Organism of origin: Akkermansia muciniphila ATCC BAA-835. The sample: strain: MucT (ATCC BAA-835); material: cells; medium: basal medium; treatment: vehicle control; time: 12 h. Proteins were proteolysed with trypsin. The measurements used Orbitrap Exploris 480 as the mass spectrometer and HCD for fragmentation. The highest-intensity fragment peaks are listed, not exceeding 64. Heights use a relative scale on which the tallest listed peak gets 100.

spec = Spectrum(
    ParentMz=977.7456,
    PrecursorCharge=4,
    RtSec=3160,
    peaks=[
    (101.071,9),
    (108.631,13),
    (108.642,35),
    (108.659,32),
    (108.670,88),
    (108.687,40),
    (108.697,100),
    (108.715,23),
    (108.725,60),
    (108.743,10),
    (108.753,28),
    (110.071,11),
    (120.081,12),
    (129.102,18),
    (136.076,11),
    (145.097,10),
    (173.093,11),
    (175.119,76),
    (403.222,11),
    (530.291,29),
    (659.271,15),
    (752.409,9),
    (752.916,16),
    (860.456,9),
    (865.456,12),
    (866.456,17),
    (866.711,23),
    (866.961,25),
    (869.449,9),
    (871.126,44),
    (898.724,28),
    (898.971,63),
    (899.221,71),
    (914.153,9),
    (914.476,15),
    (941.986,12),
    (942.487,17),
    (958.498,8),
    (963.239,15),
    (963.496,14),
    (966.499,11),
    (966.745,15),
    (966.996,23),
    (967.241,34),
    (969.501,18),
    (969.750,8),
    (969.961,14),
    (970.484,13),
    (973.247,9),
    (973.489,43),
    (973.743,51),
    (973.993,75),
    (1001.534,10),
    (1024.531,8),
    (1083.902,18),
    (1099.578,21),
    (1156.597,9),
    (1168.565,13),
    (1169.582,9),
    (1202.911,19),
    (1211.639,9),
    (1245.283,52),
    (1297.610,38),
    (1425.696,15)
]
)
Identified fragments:
y1 +R	175.119
y3 +LD	403.222
y9²⁺	530.291
y17²⁺	966.499
y24³⁺	871.126
y25³⁺ +E	914.153
y30³⁺	1083.902
b7	659.271
b12	1168.565
b13 +E	1297.610
b36³⁺	1245.283
y8-NH3	914.476
y18-NH3²⁺	1001.534
y20-NH3²⁺	1099.578
y21-NH3²⁺	1156.597
precursor-H2O⁴⁺	973.247
precursor-NH3⁴⁺	973.489
imm Q	101.071
imm F	120.081
y17²⁺+i	966.996
precursor-NH3⁴⁺+i	973.743
precursor-NH3⁴⁺+2i	973.993
Leading candidate: SGGDEGRPVALEEPGQNPVSAAFRQVAEQCARVVLDR
Reliability: toss-up
Neutral mass: 3906.953 Da